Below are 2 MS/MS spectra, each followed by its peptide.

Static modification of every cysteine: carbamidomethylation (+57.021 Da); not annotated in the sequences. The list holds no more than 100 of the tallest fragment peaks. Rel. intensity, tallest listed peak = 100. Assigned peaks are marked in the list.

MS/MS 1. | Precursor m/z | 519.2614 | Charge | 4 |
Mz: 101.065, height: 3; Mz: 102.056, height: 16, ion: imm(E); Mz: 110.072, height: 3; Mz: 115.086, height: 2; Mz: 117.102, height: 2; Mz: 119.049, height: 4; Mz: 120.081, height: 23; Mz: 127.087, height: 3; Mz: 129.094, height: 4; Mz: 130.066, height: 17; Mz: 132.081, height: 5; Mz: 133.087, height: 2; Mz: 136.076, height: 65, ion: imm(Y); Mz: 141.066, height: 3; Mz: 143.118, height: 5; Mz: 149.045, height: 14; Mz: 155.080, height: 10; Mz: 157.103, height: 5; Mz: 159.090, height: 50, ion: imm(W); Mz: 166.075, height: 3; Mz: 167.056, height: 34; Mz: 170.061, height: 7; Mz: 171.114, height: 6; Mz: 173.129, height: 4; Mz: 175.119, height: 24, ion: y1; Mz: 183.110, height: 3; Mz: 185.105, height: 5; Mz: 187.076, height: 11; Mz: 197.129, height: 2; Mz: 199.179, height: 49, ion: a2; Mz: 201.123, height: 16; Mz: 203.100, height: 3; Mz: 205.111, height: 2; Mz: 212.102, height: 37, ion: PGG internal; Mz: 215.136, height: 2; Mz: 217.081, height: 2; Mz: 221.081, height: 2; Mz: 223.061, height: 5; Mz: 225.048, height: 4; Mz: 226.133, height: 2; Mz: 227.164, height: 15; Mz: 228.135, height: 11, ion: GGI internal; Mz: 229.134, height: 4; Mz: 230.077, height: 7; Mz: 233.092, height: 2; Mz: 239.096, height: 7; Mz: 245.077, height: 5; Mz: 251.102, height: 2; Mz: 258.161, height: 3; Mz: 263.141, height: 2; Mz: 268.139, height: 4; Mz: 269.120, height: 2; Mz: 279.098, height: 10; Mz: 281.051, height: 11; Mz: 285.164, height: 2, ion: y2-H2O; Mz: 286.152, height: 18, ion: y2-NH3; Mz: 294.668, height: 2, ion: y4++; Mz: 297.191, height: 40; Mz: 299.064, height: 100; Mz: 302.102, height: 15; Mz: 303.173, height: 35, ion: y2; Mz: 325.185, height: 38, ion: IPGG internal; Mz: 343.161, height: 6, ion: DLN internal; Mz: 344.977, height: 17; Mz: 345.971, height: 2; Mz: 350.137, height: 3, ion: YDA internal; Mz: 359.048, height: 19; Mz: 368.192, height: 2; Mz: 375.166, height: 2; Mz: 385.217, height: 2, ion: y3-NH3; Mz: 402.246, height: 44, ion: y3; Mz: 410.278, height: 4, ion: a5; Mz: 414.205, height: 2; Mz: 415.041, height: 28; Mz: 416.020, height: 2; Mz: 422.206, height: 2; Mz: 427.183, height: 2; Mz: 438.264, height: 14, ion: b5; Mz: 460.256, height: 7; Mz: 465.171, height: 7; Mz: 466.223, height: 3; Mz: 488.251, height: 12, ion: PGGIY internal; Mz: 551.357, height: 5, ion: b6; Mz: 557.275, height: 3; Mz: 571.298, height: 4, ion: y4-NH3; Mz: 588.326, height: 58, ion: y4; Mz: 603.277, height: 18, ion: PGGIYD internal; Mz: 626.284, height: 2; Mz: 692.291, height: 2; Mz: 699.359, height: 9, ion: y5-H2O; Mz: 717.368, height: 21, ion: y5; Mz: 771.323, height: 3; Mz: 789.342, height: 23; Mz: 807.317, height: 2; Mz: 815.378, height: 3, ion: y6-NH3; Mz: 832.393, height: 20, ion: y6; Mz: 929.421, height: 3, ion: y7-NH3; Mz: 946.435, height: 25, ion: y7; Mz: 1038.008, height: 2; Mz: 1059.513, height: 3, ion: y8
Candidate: IIPGGIYDADLNDEWVQR
Reliability: confident, 99%
Precursor error: -0.1 ppm
Source protein: Cystatin-S (CST4, P01036)
Organism: Homo sapiens
Order not fixed by the main ion series: I1-G5, Y7-D10

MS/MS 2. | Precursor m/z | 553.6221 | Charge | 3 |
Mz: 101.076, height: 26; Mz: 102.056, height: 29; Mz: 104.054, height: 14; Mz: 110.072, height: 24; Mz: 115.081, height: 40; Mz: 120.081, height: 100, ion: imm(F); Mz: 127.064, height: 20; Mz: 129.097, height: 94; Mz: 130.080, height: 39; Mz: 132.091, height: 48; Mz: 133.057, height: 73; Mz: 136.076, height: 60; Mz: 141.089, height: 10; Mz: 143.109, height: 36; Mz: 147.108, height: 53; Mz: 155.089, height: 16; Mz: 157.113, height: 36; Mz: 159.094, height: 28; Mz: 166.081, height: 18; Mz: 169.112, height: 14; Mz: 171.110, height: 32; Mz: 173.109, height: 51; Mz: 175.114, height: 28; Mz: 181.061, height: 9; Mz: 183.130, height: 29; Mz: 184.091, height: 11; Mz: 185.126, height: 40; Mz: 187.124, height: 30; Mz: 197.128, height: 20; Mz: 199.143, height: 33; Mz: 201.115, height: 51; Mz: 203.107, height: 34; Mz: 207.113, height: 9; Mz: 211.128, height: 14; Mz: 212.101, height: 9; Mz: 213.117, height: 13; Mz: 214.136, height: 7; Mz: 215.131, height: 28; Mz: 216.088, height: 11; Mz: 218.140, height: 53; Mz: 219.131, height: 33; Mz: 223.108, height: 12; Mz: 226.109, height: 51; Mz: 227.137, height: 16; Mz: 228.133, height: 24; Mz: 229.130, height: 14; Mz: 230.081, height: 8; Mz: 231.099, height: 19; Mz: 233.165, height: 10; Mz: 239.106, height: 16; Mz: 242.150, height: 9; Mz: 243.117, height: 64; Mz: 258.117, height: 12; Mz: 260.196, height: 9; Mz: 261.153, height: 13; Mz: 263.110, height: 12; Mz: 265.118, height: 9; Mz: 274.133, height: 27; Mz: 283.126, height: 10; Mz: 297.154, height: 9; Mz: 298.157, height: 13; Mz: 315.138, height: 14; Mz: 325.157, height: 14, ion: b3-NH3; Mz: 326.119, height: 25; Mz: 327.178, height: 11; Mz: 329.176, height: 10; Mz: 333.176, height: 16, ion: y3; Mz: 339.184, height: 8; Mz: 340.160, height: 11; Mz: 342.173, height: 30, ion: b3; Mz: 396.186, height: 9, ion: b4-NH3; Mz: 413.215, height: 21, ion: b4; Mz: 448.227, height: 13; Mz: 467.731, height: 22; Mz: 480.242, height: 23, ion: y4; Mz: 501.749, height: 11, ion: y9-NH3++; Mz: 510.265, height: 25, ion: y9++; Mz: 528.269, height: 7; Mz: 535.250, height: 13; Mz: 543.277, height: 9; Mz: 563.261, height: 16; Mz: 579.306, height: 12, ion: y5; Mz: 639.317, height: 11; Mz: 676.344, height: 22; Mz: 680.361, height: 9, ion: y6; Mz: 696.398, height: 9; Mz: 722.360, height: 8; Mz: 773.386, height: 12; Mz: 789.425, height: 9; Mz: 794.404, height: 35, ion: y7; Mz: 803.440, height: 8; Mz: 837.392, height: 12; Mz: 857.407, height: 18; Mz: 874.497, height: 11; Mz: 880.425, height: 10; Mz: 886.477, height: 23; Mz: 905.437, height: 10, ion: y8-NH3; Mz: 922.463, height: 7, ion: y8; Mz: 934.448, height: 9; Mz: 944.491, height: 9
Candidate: NQVALNPQNTVFDAK
Reliability: probable, 90%
Precursor error: +1.3 ppm
Source protein: Heat shock 70 kDa protein 1A (HSPA1A, P0DMV8)
Organism: Homo sapiens
Order not fixed by the main ion series: N1-V3, L5-N6, D13-K15

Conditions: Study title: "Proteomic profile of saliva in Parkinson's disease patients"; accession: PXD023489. The origin of the sample is Homo sapiens. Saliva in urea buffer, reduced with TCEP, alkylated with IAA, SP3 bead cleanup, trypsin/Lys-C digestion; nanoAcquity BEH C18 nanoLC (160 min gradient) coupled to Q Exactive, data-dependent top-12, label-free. Digest: trypsin. These spectra were measured on Q Exactive.